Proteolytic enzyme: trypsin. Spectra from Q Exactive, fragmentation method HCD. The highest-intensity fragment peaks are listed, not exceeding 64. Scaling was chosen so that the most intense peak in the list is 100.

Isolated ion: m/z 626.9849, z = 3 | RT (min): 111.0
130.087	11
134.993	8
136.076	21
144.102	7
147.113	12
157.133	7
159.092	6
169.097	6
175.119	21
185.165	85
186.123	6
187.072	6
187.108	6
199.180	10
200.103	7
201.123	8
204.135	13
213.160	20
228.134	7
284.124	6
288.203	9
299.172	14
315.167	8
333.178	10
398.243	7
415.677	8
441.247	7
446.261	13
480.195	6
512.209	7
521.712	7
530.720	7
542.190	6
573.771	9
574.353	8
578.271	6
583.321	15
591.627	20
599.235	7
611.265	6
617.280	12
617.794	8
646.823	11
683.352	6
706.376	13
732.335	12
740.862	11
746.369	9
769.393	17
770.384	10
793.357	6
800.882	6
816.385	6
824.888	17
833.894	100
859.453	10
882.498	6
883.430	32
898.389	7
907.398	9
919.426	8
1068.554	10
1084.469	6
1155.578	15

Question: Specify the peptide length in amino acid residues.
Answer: Peptide length = 17 residues.

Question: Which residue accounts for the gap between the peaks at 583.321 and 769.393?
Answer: Difference 186.072, in line with tryptophan (W) (residue mass 186.079).

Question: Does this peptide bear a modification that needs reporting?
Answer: No, nothing to report.

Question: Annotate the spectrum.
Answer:
m/z 130.087: y1-NH3
m/z 147.113: y1
m/z 159.092: Imm-W
m/z 185.165: a2
m/z 186.123: y2-H2O
m/z 187.072: internal GE
m/z 187.108: y2-NH3
m/z 204.135: y2
m/z 213.160: b2
m/z 315.167: y3-H2O
m/z 333.178: y3
m/z 446.261: y4
m/z 583.321: y5
m/z 646.823: y11++
m/z 740.862: y13++
m/z 769.393: y6
m/z 770.384: y6 iso1
m/z 824.888: y15-H2O++
m/z 833.894: y15++
m/z 883.430: y16++
m/z 1068.554: y9
m/z 1155.578: y10

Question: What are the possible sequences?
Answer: LVGESTHSGEIWHLEGK
Est. probability: 0.99

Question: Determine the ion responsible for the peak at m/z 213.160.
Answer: You are looking at b2 at m/z 213.160, which corresponds to the first 2 residues (LV), charge 1+.

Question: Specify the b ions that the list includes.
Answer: b2.